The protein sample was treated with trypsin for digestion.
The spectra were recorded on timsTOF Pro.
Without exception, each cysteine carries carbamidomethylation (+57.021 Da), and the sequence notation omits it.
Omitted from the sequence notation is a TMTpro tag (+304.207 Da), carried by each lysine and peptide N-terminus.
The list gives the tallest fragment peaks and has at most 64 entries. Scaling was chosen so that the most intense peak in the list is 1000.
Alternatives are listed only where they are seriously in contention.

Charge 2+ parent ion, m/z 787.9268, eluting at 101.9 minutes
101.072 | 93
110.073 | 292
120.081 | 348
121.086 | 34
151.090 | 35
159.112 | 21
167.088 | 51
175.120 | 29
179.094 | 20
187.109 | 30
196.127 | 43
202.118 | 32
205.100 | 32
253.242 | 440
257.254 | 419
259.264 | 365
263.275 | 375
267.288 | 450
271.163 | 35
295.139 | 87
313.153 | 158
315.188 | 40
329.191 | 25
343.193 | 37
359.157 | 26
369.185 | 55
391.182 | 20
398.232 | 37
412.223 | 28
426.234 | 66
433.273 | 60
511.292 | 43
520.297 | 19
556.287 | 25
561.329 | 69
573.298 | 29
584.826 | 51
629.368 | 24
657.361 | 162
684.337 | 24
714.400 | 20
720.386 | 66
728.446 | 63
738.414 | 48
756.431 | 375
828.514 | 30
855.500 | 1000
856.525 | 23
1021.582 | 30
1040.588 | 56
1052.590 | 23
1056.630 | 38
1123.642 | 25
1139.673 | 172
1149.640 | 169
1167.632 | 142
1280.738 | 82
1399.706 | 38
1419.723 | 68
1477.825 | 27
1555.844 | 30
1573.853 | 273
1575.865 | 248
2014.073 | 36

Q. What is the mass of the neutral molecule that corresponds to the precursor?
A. From (m/z − 1.00728) × 2 we get 1573.839 Da.

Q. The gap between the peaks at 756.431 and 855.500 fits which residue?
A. A difference of 99.069 is observed; it matches valine (V), residue mass 99.068.

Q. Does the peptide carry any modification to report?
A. No reportable modification.

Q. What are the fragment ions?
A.
* 433.273 = b1
* 657.361 = b3
* 756.431 = b4
* 855.500 = b5
* 520.297 = b7(2+)
* 1167.632 = b8
* 1280.738 = b9
* 714.400 = b10(2+)
* 738.414 = b4-H2O
* 1021.582 = b7-H2O
* 511.292 = b7-H2O(2+)
* 1149.640 = b8-H2O
* 629.368 = a3
* 295.139 = int(PSQ-H2O)
* 313.153 = int(PSQ)
* 426.234 = int(PSQI)
* 573.298 = int(PSQIF)
* 101.072 = Q immonium
* 110.073 = H immonium
* 120.081 = F immonium
* 121.086 = F immonium 13C

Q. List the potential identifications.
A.
1. QHSVVPSQIFE	99%